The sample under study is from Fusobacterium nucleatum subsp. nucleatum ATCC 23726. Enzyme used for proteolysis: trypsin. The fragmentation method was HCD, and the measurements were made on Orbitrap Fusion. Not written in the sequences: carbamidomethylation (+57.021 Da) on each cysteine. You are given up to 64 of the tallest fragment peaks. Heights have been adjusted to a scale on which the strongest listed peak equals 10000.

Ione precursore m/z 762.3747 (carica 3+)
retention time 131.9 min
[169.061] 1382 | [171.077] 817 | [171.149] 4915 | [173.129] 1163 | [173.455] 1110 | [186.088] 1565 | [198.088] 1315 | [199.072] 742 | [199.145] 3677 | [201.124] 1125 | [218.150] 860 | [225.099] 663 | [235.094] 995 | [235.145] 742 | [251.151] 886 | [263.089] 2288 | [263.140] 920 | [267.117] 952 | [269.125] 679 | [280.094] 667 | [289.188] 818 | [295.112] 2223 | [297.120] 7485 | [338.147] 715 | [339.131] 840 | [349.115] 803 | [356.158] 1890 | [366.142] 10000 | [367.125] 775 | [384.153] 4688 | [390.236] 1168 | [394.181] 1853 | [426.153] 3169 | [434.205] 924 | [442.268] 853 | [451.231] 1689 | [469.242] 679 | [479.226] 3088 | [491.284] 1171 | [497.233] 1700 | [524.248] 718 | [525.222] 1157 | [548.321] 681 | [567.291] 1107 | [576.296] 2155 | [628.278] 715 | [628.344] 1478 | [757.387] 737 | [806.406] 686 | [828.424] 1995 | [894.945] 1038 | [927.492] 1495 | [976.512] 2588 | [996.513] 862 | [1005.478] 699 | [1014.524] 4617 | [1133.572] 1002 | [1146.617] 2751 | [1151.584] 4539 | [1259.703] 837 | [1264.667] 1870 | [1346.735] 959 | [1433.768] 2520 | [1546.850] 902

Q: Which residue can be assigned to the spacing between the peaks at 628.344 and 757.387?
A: The residue matching the gap of 129.043 is glutamate (E), residue mass 129.043.

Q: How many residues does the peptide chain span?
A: 21 residues.

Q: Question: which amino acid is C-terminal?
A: Lysine [K].

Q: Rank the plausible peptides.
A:
1) [-17.0265]-QGQSLMMYVIHSVAEHTTAAK (confident)

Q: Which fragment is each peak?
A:
169.06: b2
186.09: GQ internal
201.12: y2-NH3
218.15: y2
225.10: HS internal
235.09: MM-CO internal
235.15: YV-CO internal
251.15: IH internal
263.09: MM internal
263.14: YV internal
267.12: MY-CO internal
269.13: a3
280.09: b3-NH3
289.19: y3
295.11: MY internal
297.12: b3
338.15: AEH internal
356.16: a4
366.14: b4-H2O
367.13: b4-NH3
384.15: b4
390.24: y4
394.18: MYV internal
426.15: MMY internal
469.24: a5
479.23: b5-H2O
491.28: y5
497.23: b5
525.22: MMYV internal
567.29: y11-H2O++
576.30: y11++
628.28: b6
628.34: y6
757.39: y7
828.42: y8
894.95: y16++
927.49: y9
996.51: y10-H2O
1014.52: y10
1133.57: y11-H2O
1151.58: y11
1264.67: y12
Another precursor seems to contribute: VVVTGLGLISSLGIGLEESWKK, 3+, precursor 762.44. Ions: b2 199.15, y4 548.32, y6 806.41, y8 976.51, y10 1146.62, y11 1259.70, y12 1346.74, y13 1433.77, y14 1546.85